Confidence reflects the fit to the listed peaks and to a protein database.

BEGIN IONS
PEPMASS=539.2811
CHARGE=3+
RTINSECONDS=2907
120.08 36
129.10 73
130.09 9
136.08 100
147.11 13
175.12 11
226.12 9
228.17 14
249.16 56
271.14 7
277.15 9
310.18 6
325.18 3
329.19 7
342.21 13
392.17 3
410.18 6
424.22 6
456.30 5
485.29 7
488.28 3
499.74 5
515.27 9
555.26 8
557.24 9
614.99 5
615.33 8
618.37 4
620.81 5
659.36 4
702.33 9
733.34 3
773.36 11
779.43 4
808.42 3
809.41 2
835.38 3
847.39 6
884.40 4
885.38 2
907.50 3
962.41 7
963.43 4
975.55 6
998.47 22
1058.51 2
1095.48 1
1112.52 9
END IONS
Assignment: YIVKNPQAFMNYK (secure)
Theoretical neutral mass: 1614.8228 Da
Matched intensity: 77%
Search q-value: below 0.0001
Protein match: General transcription factor 3C polypeptide 1 (Gtf3c1, Q8K284)
Precursor neutral mass: 1614.821 Da
Matched peaks: 120.08 immonium F; 129.10 y1-H2O; 130.09 y1-NH3; 136.08 immonium Y; 147.11 y1; 226.12 int(PQ); 228.17 int(VK); 249.16 a2; 277.15 b2; 310.18 y2; 342.21 int(VKN); 424.22 y3; 499.74 y8^2; 555.26 y4; 618.37 b5; 620.81 y10^2; 702.33 y5; 773.36 y6; 808.42 precursor^2; 884.40 y7-NH3; 998.47 y8; 1095.48 y9-NH3; 1112.52 y9

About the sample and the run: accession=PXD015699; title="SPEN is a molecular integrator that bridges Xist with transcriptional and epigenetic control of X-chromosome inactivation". In terms of species, the sample is from Mus musculus. Experimental condition: material: nuclear extract; extract: GFP-trap immunoprecipitate. Digestion was done with trypsin. The fragmentation method was HCD, and the measurements were made on Q Exactive HF-X.